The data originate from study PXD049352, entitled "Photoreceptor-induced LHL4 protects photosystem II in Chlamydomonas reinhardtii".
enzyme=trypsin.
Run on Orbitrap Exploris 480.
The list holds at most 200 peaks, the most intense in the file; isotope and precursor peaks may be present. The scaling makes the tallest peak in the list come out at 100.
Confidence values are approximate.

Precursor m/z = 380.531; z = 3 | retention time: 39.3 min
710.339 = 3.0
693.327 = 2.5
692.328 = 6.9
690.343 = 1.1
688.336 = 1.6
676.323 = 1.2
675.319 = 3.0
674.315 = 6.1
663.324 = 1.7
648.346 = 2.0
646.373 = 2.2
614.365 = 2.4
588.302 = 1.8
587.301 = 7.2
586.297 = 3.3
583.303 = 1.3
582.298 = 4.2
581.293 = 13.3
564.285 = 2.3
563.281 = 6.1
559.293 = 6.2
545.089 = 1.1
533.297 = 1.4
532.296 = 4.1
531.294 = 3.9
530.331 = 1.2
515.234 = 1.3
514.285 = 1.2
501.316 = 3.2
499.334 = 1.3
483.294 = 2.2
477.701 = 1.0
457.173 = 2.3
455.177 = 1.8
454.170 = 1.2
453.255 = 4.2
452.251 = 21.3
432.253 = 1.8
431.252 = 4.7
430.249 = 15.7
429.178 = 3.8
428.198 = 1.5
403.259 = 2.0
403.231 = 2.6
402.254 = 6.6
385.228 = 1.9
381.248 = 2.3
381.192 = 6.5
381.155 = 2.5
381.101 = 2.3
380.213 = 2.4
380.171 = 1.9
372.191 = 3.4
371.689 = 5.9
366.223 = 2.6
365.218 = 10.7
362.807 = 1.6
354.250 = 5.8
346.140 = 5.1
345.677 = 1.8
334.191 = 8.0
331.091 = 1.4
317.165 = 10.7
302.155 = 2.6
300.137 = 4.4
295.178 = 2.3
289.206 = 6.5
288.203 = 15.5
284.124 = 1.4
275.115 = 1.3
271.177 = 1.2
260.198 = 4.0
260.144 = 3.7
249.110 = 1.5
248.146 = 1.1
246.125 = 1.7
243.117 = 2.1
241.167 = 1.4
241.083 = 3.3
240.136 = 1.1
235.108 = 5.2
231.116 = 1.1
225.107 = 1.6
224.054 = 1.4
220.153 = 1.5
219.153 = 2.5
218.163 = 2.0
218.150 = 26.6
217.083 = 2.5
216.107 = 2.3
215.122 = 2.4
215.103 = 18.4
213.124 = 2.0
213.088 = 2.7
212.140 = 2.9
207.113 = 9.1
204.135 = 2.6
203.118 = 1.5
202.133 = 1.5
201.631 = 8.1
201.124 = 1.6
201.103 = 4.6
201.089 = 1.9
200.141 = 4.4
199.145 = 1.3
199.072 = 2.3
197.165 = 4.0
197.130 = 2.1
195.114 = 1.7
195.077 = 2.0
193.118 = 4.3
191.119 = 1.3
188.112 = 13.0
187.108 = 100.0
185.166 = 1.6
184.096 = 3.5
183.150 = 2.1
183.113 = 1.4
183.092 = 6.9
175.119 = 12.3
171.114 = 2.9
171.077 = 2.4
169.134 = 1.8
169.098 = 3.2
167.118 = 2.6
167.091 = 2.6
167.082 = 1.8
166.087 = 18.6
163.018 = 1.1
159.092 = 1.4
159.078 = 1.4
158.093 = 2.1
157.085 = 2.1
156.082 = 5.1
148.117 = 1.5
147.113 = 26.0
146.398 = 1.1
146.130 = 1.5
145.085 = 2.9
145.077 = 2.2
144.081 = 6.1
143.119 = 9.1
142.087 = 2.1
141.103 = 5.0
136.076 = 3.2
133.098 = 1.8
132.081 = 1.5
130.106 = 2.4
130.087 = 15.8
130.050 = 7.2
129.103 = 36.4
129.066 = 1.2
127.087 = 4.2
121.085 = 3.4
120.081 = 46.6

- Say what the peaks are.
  {"147.113": "y1 +K", "218.150": "y2 +A", "365.218": "y3 +F", "183.113": "y3++", "452.251": "y4 +S", "581.293": "y5 +E", "710.339": "y6 +E", "260.144": "b2 +KM", "317.165": "b3 +G", "430.249": "b4 +I", "559.293": "b5 +E", "688.336": "b6 +E", "129.103": "y1-H2O", "130.087": "y1-NH3", "200.141": "y2-H2O", "201.124": "y2-NH3", "563.281": "y5-H2O", "692.328": "y6-H2O", "243.117": "b2-NH3", "300.137": "b3-NH3", "207.113": "b4-NH3++", "402.254": "a4", "531.294": "a5", "302.155": "int MGI", "120.081": "imm. F", "121.085": "imm. F isotope", "130.106": "y1-H2O isotope", "148.117": "y1 isotope", "219.153": "y2 isotope", "366.223": "y3 isotope", "403.259": "a4 isotope", "431.252": "b4 isotope", "432.253": "b4 2nd isotope", "453.255": "y4 isotope", "564.285": "y5-H2O isotope", "582.298": "y5 isotope", "583.303": "y5 2nd isotope", "693.327": "y6-H2O isotope"}

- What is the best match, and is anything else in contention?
  1. KMGIEESFAK (99%)

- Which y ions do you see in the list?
  y1, y2, y3, y4, y5 and y6.